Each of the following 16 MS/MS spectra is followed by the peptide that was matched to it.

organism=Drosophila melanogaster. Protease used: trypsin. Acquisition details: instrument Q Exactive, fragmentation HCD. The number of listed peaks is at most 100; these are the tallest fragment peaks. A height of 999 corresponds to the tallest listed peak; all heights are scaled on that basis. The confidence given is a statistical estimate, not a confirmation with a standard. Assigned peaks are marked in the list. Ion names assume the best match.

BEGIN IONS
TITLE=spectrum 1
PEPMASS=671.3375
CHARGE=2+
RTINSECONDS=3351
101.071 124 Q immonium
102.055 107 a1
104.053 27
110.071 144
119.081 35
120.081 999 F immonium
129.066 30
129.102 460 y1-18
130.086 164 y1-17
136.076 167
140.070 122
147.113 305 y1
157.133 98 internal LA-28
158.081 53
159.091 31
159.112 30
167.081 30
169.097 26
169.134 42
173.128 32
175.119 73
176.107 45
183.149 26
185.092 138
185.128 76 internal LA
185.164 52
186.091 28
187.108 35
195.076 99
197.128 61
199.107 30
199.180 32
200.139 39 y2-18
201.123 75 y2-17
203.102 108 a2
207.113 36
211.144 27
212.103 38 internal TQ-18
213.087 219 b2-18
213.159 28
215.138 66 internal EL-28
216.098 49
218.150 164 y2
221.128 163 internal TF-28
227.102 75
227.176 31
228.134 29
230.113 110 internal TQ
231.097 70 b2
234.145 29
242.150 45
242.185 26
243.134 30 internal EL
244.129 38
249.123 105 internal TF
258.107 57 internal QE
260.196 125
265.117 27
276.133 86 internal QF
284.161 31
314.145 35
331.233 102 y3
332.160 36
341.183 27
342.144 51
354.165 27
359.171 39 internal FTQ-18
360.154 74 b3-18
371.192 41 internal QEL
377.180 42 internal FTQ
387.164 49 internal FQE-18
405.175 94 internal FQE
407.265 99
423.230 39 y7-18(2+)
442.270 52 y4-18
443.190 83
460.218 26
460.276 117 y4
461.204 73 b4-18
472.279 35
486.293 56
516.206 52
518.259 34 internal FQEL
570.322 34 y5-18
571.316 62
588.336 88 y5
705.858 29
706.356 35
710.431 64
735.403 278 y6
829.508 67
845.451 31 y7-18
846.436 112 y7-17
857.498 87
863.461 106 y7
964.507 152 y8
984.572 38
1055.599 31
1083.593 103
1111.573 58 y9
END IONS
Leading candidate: ETFTQFQELAK - 99%
PTMs: none | Explained intensity: 64% | Precursor neutral mass: 1340.660 Da

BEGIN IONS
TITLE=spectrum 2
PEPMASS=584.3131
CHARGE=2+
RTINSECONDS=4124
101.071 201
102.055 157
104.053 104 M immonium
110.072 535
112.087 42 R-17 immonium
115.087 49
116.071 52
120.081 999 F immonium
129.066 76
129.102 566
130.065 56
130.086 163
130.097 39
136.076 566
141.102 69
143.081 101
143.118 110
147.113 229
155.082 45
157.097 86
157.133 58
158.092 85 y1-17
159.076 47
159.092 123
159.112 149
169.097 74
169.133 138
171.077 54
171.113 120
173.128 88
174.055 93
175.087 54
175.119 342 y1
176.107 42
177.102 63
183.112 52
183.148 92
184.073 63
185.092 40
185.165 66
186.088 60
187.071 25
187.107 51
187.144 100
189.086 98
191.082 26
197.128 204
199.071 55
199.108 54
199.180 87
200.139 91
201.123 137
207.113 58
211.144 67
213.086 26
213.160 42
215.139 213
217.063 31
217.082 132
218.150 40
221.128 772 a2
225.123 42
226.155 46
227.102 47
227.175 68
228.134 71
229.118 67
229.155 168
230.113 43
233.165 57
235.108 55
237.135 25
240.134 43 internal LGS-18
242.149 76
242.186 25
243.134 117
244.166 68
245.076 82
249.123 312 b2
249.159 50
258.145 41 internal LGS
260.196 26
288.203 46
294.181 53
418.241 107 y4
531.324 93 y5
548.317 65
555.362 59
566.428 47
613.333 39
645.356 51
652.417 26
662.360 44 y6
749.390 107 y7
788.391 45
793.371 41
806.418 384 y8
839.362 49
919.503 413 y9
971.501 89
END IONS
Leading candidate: TFLGSMLGSVR - 99%
PTMs: none | Explained intensity: 33% | Precursor neutral mass: 1166.612 Da

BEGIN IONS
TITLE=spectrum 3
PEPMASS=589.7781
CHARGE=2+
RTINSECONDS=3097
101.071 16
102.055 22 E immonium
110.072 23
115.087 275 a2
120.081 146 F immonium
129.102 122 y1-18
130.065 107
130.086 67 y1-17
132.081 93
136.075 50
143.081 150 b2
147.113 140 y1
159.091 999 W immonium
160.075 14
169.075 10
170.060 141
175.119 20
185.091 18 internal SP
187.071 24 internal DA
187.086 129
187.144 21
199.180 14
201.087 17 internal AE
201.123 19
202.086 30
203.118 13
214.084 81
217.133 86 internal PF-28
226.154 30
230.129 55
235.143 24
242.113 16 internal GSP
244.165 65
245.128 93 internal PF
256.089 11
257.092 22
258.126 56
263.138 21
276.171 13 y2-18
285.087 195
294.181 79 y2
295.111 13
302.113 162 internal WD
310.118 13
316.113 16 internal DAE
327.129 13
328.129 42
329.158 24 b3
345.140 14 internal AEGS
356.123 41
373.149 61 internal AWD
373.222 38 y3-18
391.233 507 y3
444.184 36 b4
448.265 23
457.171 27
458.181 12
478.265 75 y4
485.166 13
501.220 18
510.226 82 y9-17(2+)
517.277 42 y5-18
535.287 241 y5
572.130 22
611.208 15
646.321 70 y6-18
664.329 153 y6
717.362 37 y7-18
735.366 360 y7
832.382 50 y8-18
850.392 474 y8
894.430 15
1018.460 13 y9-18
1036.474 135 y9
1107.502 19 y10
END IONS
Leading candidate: AAWDAEGSPFK - 99%
PTMs: none | Explained intensity: 76% | Precursor neutral mass: 1177.542 Da

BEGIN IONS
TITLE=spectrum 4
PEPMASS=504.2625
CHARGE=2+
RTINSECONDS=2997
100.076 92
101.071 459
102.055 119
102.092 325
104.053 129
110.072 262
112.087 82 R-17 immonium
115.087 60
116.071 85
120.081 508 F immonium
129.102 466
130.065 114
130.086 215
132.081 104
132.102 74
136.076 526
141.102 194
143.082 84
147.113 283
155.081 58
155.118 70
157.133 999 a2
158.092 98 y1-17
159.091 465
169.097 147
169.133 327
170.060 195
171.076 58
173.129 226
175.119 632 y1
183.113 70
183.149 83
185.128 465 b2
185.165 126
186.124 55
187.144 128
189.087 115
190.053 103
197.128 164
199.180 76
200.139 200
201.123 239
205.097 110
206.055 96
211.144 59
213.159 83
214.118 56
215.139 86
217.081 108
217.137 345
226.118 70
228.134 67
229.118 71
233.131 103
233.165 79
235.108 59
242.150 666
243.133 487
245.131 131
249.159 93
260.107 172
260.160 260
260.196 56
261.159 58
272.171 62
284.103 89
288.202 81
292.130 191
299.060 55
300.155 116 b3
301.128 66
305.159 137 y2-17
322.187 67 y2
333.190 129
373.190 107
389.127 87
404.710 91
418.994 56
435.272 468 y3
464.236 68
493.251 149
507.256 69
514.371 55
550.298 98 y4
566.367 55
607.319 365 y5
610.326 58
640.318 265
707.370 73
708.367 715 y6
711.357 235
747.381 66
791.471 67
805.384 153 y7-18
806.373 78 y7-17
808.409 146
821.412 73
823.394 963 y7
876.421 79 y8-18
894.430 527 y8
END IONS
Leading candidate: LADTGDLFR - 99%
PTMs: none | Explained intensity: 35% | Precursor neutral mass: 1006.510 Da

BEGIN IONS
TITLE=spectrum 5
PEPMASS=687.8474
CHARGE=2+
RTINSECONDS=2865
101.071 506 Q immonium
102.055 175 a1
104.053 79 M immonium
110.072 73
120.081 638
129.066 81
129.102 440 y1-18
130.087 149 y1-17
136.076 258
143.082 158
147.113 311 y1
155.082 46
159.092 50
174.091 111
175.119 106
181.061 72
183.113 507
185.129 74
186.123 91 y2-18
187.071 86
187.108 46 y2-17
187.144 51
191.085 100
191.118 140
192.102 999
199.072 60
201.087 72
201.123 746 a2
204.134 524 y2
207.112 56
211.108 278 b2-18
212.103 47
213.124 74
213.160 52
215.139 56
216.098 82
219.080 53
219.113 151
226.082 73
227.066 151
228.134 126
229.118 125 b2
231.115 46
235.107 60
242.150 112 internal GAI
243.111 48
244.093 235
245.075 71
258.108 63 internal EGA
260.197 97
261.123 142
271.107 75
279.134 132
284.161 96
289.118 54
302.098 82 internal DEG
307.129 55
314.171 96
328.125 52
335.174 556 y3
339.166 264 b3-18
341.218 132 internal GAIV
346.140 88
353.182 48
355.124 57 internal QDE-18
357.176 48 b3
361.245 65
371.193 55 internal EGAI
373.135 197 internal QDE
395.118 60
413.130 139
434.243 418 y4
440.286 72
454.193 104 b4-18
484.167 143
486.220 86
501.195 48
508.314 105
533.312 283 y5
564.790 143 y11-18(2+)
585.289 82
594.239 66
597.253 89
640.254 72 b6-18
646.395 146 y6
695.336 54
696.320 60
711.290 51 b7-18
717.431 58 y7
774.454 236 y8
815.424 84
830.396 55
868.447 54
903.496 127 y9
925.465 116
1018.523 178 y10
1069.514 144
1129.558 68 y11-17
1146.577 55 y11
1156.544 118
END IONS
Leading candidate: EVQDEGAIVVMGK - 99%
PTMs: none | Explained intensity: 48% | Precursor neutral mass: 1373.680 Da

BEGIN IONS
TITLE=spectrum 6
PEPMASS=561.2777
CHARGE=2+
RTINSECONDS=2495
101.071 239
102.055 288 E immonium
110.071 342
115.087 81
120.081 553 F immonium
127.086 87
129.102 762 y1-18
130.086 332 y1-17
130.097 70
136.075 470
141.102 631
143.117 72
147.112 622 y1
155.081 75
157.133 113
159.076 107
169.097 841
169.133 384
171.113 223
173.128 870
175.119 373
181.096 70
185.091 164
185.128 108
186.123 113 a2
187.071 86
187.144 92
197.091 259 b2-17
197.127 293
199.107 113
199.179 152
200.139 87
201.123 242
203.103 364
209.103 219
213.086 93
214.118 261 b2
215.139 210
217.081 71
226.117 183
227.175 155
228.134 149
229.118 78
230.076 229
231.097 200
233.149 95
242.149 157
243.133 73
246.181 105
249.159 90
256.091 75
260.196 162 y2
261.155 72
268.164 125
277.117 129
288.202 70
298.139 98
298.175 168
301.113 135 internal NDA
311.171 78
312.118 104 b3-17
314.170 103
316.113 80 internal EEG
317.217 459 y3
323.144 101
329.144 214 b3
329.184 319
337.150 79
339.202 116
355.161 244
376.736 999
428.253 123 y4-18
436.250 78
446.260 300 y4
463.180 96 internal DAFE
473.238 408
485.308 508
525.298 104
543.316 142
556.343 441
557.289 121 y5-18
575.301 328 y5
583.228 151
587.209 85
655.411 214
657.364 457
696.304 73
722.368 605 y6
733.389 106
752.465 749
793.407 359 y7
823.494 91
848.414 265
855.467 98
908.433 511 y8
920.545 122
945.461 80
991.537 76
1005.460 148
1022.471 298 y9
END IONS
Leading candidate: VNDAFEEGLK - 99%
PTMs: none | Explained intensity: 31% | Precursor neutral mass: 1120.541 Da

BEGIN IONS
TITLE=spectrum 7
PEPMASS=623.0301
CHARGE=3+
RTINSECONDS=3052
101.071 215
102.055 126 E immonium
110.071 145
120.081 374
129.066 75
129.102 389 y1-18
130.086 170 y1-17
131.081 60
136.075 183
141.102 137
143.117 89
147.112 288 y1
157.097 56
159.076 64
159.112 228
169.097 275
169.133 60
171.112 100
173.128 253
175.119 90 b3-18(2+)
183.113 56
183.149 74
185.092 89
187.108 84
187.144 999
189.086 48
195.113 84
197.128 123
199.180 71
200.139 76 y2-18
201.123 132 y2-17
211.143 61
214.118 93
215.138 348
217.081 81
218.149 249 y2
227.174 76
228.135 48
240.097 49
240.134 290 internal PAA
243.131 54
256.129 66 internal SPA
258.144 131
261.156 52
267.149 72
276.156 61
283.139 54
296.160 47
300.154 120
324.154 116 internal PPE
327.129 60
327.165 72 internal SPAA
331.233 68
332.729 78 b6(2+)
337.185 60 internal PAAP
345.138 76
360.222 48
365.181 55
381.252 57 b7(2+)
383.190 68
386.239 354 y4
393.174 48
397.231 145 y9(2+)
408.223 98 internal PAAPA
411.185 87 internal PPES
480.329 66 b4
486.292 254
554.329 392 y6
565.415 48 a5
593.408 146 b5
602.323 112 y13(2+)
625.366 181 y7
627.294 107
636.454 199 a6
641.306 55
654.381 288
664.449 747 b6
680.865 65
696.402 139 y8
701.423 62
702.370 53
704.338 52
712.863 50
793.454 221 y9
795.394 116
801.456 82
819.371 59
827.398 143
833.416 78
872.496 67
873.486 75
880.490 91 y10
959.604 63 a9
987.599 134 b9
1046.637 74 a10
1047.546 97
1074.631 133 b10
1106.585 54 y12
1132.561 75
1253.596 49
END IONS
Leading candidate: RPLILAPPESPAAPAPAAK - 99%
PTMs: none | Explained intensity: 43% | Precursor neutral mass: 1866.068 Da

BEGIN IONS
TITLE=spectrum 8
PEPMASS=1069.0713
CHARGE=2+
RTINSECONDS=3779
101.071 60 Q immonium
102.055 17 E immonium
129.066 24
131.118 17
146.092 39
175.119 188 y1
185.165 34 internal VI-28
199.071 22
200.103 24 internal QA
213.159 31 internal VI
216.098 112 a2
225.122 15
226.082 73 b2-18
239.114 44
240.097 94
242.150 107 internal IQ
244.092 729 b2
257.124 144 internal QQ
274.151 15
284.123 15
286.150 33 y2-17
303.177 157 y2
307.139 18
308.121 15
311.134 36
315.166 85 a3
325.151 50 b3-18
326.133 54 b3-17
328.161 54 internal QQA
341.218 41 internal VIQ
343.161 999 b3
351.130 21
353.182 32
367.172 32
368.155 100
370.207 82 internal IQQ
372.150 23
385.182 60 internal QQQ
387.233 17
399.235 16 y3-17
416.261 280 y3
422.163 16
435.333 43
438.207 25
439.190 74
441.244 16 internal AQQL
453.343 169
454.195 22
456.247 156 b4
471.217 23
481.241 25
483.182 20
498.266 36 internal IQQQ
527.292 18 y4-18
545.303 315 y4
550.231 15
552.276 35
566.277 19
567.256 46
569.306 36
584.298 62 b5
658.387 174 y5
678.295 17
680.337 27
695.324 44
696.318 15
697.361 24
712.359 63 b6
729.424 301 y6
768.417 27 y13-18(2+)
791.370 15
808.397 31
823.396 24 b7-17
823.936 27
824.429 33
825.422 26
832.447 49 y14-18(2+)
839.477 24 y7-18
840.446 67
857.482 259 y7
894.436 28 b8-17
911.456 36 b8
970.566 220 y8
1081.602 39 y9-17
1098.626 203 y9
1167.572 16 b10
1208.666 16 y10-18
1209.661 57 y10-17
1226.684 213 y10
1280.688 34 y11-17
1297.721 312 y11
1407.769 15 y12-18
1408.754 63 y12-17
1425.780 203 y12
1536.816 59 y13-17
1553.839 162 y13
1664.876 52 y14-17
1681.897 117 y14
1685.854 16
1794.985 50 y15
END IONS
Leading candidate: NEVIQQQAQQLQALELQR - 99%
PTMs: none | Explained intensity: 82% | Precursor neutral mass: 2136.128 Da

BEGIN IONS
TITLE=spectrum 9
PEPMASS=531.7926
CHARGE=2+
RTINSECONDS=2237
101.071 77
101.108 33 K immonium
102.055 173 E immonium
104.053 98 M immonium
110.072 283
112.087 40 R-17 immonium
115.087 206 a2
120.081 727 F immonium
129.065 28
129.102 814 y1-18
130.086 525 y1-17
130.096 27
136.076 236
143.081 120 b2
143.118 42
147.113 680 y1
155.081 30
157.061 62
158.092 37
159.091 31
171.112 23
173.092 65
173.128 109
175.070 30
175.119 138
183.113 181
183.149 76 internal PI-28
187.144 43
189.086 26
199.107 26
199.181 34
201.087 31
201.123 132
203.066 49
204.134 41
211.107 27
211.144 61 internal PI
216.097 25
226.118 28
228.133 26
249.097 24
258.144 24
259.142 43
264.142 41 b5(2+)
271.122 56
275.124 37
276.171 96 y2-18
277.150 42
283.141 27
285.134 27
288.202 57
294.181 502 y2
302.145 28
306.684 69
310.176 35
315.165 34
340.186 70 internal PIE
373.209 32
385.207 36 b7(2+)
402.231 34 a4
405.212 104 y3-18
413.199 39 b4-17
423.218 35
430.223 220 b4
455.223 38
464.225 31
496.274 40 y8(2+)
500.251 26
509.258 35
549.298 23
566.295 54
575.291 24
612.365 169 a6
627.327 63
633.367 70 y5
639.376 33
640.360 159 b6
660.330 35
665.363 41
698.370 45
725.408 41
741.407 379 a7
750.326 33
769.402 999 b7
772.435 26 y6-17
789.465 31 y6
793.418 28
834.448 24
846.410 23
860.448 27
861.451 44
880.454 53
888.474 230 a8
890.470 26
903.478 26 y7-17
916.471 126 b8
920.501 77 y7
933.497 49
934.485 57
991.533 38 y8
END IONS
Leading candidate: AAMRPIEFK - 99%
PTMs: none | Explained intensity: 68% | Precursor neutral mass: 1061.571 Da

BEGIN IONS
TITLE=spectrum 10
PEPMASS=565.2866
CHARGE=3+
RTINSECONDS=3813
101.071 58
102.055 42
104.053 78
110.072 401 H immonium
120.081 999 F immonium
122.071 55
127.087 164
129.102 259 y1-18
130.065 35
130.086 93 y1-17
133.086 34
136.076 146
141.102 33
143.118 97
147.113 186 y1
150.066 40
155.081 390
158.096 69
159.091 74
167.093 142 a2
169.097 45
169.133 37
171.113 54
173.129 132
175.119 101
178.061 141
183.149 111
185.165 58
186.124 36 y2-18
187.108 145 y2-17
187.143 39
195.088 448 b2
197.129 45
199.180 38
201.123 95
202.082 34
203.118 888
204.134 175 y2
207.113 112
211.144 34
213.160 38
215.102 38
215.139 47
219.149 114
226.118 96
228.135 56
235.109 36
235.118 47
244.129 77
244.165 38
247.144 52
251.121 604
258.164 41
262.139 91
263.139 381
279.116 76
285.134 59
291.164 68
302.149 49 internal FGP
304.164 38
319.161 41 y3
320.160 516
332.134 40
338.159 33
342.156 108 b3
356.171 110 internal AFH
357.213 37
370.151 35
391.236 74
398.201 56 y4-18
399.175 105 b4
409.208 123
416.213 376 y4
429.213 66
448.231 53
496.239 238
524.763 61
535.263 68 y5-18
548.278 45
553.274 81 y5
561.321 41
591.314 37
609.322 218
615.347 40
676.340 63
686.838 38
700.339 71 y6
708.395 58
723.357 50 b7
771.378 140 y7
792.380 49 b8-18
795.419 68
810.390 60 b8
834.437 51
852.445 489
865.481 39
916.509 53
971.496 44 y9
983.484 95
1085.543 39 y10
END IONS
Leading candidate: GHFGPINSLAFHPDGK - 99%
PTMs: none | Explained intensity: 35% | Precursor neutral mass: 1692.838 Da

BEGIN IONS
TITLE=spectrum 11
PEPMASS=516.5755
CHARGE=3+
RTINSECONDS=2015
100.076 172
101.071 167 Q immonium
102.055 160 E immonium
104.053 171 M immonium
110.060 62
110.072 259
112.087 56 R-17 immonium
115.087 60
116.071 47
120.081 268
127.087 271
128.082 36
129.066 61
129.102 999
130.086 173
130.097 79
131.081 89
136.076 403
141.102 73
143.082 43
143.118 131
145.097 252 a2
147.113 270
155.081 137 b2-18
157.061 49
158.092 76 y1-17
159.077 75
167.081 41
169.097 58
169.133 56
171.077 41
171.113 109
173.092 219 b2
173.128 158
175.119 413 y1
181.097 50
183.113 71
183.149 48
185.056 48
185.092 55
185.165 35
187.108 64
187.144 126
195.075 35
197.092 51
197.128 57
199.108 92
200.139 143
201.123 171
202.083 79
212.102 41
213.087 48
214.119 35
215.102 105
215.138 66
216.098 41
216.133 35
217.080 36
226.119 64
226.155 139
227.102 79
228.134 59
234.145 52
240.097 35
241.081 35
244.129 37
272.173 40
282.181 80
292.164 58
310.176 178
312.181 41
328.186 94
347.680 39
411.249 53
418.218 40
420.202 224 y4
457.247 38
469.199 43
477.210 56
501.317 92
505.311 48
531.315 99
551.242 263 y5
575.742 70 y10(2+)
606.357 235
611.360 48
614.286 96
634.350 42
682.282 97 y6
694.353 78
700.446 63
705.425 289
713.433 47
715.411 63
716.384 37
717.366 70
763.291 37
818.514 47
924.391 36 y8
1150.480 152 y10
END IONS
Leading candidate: ATPKPENQMMGGMR - 99%
PTMs: none | Explained intensity: 23% | Precursor neutral mass: 1546.705 Da

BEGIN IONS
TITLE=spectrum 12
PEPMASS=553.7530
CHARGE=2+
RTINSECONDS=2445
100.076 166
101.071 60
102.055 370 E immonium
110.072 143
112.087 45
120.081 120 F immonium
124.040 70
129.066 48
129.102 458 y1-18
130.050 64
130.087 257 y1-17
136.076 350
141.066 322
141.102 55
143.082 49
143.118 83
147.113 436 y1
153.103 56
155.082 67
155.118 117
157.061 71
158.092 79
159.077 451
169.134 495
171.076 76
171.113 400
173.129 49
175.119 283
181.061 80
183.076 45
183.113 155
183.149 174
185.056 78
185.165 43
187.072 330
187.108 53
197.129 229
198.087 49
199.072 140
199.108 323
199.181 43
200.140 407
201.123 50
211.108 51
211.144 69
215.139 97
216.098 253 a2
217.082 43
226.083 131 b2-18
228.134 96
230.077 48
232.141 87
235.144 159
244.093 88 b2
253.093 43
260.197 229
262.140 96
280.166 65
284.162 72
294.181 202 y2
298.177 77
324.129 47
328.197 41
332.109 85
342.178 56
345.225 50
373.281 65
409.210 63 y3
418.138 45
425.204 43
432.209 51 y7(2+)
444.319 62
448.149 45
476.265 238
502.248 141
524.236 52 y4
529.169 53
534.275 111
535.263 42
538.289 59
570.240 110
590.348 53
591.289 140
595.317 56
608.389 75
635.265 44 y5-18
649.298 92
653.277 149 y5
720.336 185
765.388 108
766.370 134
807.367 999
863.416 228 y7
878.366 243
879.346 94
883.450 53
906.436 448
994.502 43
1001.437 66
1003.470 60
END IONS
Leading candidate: NEPIEDDFK - 99%
PTMs: none | Explained intensity: 21% | Precursor neutral mass: 1105.491 Da

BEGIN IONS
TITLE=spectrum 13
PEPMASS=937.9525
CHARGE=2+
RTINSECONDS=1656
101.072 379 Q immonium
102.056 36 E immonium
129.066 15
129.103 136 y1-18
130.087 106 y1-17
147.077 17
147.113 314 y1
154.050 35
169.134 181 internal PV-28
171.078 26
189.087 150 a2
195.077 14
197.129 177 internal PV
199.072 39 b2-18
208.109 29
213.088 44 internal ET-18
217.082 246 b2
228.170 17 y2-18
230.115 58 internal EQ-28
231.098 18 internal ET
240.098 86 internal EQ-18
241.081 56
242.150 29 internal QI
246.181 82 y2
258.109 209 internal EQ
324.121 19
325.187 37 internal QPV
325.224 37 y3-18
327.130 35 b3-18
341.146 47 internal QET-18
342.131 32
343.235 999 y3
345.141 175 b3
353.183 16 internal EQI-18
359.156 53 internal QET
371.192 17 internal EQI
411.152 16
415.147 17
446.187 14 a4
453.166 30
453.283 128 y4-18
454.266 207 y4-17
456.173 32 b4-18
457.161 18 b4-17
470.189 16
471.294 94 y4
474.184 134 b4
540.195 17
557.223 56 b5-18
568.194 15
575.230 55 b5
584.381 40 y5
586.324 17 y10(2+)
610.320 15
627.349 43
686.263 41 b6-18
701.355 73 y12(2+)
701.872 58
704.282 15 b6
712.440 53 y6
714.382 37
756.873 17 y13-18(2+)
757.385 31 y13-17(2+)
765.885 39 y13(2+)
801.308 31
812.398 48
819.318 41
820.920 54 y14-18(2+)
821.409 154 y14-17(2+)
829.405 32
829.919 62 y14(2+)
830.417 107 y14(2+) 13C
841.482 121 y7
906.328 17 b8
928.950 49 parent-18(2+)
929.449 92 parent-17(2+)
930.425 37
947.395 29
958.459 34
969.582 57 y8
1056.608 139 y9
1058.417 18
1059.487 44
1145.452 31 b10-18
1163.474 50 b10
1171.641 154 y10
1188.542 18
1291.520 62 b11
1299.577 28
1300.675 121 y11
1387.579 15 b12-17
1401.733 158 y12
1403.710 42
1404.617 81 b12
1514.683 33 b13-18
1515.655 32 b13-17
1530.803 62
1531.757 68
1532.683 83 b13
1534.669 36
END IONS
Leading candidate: SEQETEDSKEQIQPVK - 99%
PTMs: none | Explained intensity: 86% | Precursor neutral mass: 1873.890 Da

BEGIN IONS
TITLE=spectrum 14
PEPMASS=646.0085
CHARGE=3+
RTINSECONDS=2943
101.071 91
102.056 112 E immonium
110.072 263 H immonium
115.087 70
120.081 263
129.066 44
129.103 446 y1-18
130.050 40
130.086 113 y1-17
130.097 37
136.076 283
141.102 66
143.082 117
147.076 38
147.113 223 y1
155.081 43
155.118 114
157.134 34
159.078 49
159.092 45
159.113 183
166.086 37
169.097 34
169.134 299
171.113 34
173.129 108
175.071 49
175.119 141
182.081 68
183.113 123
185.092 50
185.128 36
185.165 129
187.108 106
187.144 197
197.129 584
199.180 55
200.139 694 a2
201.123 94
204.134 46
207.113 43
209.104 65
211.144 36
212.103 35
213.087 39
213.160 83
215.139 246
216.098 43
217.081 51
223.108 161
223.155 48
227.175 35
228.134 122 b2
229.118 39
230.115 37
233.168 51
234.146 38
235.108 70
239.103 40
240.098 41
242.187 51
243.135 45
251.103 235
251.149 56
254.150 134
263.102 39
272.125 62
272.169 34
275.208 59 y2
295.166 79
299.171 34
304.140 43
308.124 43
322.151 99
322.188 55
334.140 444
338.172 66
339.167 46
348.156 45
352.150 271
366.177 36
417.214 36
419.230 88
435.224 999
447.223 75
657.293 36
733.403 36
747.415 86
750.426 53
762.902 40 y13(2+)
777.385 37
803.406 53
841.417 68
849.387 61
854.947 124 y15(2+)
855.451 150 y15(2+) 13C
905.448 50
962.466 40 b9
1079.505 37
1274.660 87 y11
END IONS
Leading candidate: NIPSHIGENNIETELKK - 90%
PTMs: none | Explained intensity: 22% | Precursor neutral mass: 1935.004 Da

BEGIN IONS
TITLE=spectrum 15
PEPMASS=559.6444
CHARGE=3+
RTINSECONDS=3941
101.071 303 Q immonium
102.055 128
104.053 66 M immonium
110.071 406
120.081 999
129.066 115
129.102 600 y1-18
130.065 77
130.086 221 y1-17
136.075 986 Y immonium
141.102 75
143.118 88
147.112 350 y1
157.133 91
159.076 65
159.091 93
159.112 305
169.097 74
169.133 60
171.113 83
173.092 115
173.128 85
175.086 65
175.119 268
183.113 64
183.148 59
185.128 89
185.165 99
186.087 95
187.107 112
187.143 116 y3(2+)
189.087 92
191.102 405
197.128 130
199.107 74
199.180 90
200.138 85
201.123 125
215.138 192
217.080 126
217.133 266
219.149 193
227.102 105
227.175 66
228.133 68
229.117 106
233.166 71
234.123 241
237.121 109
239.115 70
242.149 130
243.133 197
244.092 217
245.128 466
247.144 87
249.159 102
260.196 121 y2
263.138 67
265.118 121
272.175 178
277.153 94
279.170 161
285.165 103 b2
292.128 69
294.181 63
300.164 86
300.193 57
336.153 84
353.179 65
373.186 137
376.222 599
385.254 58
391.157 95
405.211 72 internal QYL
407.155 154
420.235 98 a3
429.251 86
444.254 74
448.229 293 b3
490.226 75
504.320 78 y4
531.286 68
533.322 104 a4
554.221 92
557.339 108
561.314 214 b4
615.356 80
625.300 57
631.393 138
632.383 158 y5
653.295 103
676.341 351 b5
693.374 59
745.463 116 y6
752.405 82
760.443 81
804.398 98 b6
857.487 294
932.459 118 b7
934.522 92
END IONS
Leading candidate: RQYLDQQIQMLIK - 99%
PTMs: none | Explained intensity: 29% | Precursor neutral mass: 1675.911 Da

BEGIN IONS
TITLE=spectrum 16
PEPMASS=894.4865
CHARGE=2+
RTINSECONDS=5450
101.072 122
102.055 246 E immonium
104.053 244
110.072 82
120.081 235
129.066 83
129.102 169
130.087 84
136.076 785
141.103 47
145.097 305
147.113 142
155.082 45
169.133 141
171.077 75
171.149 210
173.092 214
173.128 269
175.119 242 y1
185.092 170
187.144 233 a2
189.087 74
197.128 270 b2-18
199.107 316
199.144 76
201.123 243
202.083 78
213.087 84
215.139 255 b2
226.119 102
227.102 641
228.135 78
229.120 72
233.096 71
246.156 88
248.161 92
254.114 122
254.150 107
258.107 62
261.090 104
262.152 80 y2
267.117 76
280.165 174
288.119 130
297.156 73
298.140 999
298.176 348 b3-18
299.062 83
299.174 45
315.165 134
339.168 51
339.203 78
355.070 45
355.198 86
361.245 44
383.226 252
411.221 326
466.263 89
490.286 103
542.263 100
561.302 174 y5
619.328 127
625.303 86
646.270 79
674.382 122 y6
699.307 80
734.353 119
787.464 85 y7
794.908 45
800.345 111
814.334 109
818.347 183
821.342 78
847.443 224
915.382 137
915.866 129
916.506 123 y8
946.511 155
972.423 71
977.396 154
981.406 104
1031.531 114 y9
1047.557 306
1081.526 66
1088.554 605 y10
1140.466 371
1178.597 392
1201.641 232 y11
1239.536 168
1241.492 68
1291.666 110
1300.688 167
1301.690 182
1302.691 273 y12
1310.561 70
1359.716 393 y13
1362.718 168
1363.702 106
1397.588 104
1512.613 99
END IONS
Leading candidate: LTTLGTLGDEILGEISR - 90%
PTMs: none | Explained intensity: 22% | Precursor neutral mass: 1786.958 Da